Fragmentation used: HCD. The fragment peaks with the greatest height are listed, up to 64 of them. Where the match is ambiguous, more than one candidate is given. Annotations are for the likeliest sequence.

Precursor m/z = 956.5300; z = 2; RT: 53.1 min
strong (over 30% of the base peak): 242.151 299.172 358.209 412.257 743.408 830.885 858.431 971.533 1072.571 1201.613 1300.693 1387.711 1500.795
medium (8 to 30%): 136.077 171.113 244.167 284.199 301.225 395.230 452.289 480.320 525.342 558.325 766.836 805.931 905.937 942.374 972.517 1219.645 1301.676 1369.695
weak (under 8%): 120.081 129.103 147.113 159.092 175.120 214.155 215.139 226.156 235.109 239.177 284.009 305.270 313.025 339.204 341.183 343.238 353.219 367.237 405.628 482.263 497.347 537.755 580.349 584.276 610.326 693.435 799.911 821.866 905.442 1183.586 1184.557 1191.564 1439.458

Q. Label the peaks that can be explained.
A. y1 = 147.113; y2 = 244.167; y3 = 358.209; y5 = 558.325; y7 = 743.408; y8 = 858.431; y10 = 1072.571; y11 = 1201.613; y13 = 1387.711; y14 = 1500.795; b2 = 171.113; b3 = 284.199; b4 = 412.257; b5 = 525.342; y1-H2O = 129.103; y2-H2O = 226.156; y3-NH3 = 341.183; y13-H2O = 1369.695; y15-H2O++ = 805.931; b4-NH3 = 395.230; b7-H2O = 693.435; a5 = 497.347; int. LQ-CO = 214.155; int. TL = 215.139; int. LQ = 242.151; int. GLQ = 299.172

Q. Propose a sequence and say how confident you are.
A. LGLQLSVETLDGQSINPK
Posterior probability: 99%

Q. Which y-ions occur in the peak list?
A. y1, y2, y3, y5, y7, y8, y10, y11, y13 and y14.